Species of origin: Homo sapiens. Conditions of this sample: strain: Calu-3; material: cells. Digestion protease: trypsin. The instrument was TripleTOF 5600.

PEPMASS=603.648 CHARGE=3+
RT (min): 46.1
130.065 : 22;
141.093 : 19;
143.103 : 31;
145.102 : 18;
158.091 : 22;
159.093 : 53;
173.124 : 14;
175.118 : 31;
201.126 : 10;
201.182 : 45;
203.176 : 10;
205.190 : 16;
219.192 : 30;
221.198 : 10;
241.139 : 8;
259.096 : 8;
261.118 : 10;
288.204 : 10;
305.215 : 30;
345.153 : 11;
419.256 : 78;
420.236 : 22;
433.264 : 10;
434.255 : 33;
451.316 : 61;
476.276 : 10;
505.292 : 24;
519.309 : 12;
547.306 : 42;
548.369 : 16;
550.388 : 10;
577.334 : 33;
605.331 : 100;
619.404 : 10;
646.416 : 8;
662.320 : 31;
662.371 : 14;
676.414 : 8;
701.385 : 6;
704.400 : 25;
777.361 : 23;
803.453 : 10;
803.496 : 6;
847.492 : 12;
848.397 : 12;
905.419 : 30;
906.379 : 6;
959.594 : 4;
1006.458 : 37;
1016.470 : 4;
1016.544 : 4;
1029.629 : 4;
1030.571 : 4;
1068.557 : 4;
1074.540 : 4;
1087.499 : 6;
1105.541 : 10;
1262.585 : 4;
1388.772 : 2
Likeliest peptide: (itraq8)-NWVVTGADDMQIR
Chance of being right: 0.99
PTMs: an iTRAQ 8-plex tag on the N-terminus
Theoretical neutral mass: 1807.9194 Da
Explained intensity: 52%
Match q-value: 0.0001
Source protein: Coatomer subunit beta' (COPB2, P35606)
Residues: 70-82
Fragment matches:
130.065 : 22 unassigned;
141.093 : 19 unassigned;
143.103 : 31 unassigned;
145.102 : 18 unassigned;
158.091 : 22 y1-NH3;
159.093 : 53 imm W;
173.124 : 14 unassigned;
175.118 : 31 y1;
201.126 : 10 int VT;
201.182 : 45 unassigned;
203.176 : 10 unassigned;
205.190 : 16 unassigned;
219.192 : 30 unassigned;
221.198 : 10 unassigned;
241.139 : 8 unassigned;
259.096 : 8 unassigned;
261.118 : 10 unassigned;
288.204 : 10 y2;
305.215 : 30 intact tag;
345.153 : 11 unassigned;
419.256 : 78 b1;
420.236 : 22 unassigned;
433.264 : 10 unassigned;
434.255 : 33 unassigned;
451.316 : 61 unassigned;
476.276 : 10 unassigned;
505.292 : 24 unassigned;
519.309 : 12 unassigned;
547.306 : 42 y4;
548.369 : 16 unassigned;
550.388 : 10 unassigned;
577.334 : 33 a2;
605.331 : 100 b2;
619.404 : 10 unassigned;
646.416 : 8 unassigned;
662.320 : 31 y5;
662.371 : 14 unassigned;
676.414 : 8 a3;
701.385 : 6 unassigned;
704.400 : 25 b3;
777.361 : 23 y6;
803.453 : 10 unassigned;
803.496 : 6 unassigned;
847.492 : 12 unassigned;
848.397 : 12 y7;
905.419 : 30 y8;
906.379 : 6 unassigned;
959.594 : 4 unassigned;
1006.458 : 37 y9;
1016.470 : 4 unassigned;
1016.544 : 4 unassigned;
1029.629 : 4 unassigned;
1030.571 : 4 unassigned;
1068.557 : 4 unassigned;
1074.540 : 4 unassigned;
1087.499 : 6 y10-H2O;
1105.541 : 10 y10;
1262.585 : 4 unassigned;
1388.772 : 2 unassigned